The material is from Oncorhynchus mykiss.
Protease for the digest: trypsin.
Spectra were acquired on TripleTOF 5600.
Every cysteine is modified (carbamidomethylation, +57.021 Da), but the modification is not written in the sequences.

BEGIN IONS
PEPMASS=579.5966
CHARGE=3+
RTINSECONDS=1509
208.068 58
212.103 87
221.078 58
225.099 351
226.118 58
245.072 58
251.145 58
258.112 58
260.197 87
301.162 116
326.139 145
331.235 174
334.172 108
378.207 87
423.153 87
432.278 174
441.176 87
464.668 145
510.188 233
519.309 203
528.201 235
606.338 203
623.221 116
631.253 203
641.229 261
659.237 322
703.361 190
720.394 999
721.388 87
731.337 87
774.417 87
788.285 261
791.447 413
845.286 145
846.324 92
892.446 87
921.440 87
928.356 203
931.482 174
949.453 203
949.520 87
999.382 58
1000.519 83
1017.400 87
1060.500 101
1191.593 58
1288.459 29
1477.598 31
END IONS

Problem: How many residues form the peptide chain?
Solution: It contains 17 residues.

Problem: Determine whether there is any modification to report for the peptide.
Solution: Negative.

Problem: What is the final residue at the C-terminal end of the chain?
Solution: Lysine, written K.

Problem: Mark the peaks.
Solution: b2 225.099 | y2 260.197 | b3 326.139 | y3 331.235 | b8^2 423.153 | y4 432.278 | b4 441.176 | b5-H2O 510.188 | y5 519.309 | b5 528.201 | y6 606.338 | b6-H2O 641.229 | b6 659.237 | y7-NH3 703.361 | y7 720.394 | b7 788.285 | b9-H2O 928.356 | y10-H2O 931.482 | b10-H2O 999.382 | b10 1017.400 | b13-NH3 1288.459 | b15 1477.598

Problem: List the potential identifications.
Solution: SHTDSMEGTANSSTALK
Assignment confidence: high

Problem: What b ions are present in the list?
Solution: b2, b3, b4, b5, b6, b7, b8, b10 and b15.

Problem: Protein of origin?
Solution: Protein NDRG1 (GSONMT00039939001, A0A060XS44), residues 404 to 420 (not unique: other genes encoding it, 1).